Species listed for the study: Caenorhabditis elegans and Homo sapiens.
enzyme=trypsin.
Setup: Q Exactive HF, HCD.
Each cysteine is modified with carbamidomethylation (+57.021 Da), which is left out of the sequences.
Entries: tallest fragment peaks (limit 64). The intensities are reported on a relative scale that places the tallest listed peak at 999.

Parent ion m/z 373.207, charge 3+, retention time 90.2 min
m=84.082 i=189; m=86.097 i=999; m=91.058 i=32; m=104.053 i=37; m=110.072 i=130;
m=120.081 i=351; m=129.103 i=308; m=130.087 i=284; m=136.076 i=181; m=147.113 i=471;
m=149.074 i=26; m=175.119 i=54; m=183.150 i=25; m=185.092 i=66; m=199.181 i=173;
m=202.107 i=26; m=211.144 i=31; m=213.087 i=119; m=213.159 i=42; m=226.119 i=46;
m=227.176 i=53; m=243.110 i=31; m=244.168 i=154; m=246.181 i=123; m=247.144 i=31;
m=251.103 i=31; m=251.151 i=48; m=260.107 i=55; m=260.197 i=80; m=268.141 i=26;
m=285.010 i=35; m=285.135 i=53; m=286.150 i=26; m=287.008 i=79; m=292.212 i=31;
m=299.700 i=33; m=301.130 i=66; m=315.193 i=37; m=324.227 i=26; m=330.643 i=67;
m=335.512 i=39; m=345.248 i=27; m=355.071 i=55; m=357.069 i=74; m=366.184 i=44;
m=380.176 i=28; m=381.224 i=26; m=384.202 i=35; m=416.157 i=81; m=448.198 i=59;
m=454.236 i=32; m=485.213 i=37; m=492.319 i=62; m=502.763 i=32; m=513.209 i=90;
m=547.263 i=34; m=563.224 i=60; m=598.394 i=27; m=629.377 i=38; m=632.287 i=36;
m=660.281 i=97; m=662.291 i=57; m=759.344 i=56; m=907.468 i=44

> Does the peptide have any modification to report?
No reportable modification.

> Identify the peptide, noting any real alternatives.
LPDYHFVVK - near certain

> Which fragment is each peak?
147.113 = y1 +K | 246.181 = y2 +V | 345.248 = y3 +V | 492.319 = y4 +F | 629.377 = y5 +H | 315.193 = y5(2+) | 907.468 = y7 +DY | 454.236 = y7(2+) | 502.763 = y8(2+) +P | 335.512 = y8(3+) | 211.144 = b2 +LP | 129.103 = y1-H2O | 130.087 = y1-NH3 | 183.150 = a2 | 185.092 = int. PD-CO | 213.087 = int. PD | 247.144 = int. FV | 285.135 = int. HF | 301.130 = int. YH | 384.202 = int. HFV | 416.157 = int. DYH | 448.198 = int. YHF | 513.209 = int. PDYH | 547.263 = int. YHFV | 563.224 = int. DYHF | 660.281 = int. PDYHF | 759.344 = int. PDYHFV | 84.082 = imm. K-NH3 | 86.097 = imm. L/I | 110.072 = imm. H | 120.081 = imm. F | 136.076 = imm. Y